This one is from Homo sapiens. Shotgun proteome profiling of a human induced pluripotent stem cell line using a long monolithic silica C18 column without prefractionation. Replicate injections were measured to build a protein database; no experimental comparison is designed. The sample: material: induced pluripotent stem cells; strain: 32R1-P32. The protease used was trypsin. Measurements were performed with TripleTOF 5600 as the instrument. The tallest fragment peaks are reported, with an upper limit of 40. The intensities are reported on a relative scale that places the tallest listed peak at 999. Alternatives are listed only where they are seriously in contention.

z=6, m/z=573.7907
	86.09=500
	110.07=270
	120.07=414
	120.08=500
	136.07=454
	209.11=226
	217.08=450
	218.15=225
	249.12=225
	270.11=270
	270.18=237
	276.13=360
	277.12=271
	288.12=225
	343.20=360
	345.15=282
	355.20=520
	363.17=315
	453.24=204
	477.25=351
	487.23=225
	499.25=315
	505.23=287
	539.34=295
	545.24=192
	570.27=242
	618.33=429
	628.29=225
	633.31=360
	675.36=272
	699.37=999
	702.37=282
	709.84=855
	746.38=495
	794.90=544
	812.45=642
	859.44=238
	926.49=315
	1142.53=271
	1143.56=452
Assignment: FQSAAIGALQEASEAYLVGLFEDTNLC[+57.0215]AIHAK, 0.90
Elemental formula: C153H237N39O49S | Calculated mass: 3436.6973 Da | Precursor mass error: +0.9 ppm | Matched intensity: 62% | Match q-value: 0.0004 | From protein: Histone H3.3 (H3-3A, P84243) | Protein positions: 85-116 | Organism: Homo sapiens | Neutral mass: 3436.701 Da
Peak identities:
86.09,imm. L/I
110.07,imm. H
120.08,imm. F
217.08,int(SE)
218.15,y2
270.18,int(LVG)
276.13,b2
288.12,int(EAS)
345.15,b3-H2O
363.17,b3
477.25,a5
487.23,b5-H2O
505.23,b5
539.34,y5
618.33,b6
675.36,b7
699.37,y6
709.84,y12++
746.38,b8
794.90,y14++
812.45,y7
926.49,y8